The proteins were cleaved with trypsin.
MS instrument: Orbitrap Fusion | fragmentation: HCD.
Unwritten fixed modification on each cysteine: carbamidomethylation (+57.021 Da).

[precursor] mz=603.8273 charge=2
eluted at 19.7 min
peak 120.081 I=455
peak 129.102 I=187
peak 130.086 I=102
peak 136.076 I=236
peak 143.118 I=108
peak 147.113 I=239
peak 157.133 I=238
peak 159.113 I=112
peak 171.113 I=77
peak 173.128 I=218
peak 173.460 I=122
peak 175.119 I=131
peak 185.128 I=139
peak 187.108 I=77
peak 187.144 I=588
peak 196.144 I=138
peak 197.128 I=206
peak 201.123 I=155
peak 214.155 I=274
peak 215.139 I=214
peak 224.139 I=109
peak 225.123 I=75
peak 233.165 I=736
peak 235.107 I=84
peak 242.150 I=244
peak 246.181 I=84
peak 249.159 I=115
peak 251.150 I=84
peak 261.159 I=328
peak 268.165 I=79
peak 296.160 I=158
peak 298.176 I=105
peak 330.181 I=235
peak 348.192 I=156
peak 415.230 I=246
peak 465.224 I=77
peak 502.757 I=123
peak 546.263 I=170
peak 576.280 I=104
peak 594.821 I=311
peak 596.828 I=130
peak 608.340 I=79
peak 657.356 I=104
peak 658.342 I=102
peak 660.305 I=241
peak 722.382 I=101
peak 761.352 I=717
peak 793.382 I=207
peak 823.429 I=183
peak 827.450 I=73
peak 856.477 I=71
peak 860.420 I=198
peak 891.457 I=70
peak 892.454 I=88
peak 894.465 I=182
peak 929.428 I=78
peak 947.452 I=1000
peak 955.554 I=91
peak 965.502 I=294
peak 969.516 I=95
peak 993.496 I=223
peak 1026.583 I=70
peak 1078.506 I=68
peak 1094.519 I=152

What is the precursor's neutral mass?
1205.640 Da, found by subtracting 1.00728 from the m/z and multiplying the difference by 2.

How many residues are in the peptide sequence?
Residue count: 11.

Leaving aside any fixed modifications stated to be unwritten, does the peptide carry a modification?
The answer is no.

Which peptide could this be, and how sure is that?
1. QLAATNSQFVK (99%)

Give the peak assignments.
imm F 120.08, y1-H2O 129.10, y1-NH3 130.09, y1 147.11, a2 214.16, b2-H2O 224.14, b2-NH3 225.12, b2 242.15, y2 246.18, b3-NH3 296.16, parent-H2O 2+ 594.82, y5 608.34, y6 722.38, y7 823.43, y8 894.47, y9 965.50

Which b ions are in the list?
b2.

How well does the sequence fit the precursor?
Compared with the calculated m/z (603.8275), the error amounts to -0.3 ppm.

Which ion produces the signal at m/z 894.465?
The identity of the m/z 894.465 peak is y8: the last 8 residues (ATNSQFVK), charge 1+.

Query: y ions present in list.
y1, y2, y5, y6, y7, y8 and y9.